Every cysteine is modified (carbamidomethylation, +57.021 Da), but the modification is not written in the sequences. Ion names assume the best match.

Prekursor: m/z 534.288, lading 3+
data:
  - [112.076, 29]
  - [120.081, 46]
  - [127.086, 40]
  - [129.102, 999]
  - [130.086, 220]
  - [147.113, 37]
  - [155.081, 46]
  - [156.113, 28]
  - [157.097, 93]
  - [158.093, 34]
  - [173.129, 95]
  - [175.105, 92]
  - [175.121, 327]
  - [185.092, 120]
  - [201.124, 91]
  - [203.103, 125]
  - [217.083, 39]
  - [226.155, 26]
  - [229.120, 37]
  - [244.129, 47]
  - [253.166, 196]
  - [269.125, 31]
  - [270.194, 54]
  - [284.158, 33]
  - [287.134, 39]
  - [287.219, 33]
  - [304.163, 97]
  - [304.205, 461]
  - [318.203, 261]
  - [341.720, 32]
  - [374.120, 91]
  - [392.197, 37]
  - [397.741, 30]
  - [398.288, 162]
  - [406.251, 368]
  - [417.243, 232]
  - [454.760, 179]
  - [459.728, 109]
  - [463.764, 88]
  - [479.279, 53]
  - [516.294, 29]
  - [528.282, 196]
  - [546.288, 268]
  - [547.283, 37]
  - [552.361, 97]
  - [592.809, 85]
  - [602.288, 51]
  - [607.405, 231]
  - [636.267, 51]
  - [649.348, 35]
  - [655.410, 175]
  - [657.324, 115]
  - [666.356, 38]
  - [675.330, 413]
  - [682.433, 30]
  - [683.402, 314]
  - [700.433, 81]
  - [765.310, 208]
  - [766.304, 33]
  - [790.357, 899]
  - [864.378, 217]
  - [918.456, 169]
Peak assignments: 175.12: y1 +R; 304.16: y2 +E; 417.24: y3 +L; 546.29: y4 +E; 675.33: y5 +E; 790.36: y6 +D; 918.46: y7 +K; 459.73: y7++; 602.29: y10++ +PGM; 270.19: b2 +LR; 398.29: b3 +K; 552.36: b5 +PG; 683.40: b6 +M; 406.25: b7++ +K; 463.76: b8++ +D; 528.28: b9++ +E; 592.81: b10++ +E; 649.35: b11++ +L; 158.09: y1-NH3; 287.13: y2-NH3; 657.32: y5-H2O; 253.17: b2-NH3; 127.09: b2-NH3++; 397.74: b7-NH3++; 454.76: b8-H2O++; 655.41: a6; 155.08: PG internal; 226.16: KP internal; 244.13: KD internal; 374.12: DEE internal
What it could be: {"LRKPGMKDEELER": "99%"}
Mods: none
Formula: C67H117N21O22S
Bond coverage: 10 of 12
Protein match: Transglutaminase-like domain-containing protein (DPMN_165243, A0A9D4EVQ6)
Protein positions: 405-417
Taxon: Dreissena polymorpha
Neutral mass: 1599.842 Da
Likely interfering peptide: TTVEDENMK (2+, m/z 533.74): 147.11: y1; 203.10: b2; 392.20: y3; 636.27: y5; 765.31: y6; 864.38: y7

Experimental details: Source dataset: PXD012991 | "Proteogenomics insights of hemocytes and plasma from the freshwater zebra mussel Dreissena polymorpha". The sample originates from Dreissena polymorpha. enzyme=trypsin. Tandem mass spectra were obtained on Q Exactive.